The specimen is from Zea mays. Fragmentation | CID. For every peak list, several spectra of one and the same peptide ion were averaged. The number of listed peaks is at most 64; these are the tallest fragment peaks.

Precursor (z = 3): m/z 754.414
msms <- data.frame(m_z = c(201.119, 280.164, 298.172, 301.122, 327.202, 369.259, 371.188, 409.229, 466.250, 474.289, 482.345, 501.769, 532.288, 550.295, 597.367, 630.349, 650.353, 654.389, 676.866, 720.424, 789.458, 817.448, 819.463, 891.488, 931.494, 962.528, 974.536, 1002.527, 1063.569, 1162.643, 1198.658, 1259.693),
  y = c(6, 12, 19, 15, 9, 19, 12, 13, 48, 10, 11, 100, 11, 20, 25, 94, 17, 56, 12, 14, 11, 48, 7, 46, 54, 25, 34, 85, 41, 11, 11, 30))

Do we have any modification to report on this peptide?
None to report.

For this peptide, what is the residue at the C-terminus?
K, lysine.

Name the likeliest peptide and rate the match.
RIVLDGYNAPVTAGNFVDLVK
Conf.: confident

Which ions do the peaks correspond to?
* 201.12 = internal VT
* 280.16 = internal PVT-H2O
* 298.17 = internal PVT
* 369.26 = b3+
* 409.23 = b7++
* 466.25 = b8++
* 474.29 = y4+
* 482.35 = b4+
* 501.77 = b9++
* 532.29 = y10++
* 550.30 = b10++
* 597.37 = b5+
* 630.35 = y12++
* 650.35 = b12++
* 654.39 = b6+
* 676.87 = b13-H2O++
* 720.42 = y6+
* 789.46 = a7+
* 817.45 = b7+
* 891.49 = y8+
* 931.49 = b8+
* 962.53 = y9+
* 974.54 = a9+
* 1002.53 = b9+
* 1063.57 = y10+
* 1162.64 = y11+
* 1198.66 = b11+
* 1259.69 = y12+

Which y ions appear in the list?
y4, y6, y8, y9, y10, y11 and y12.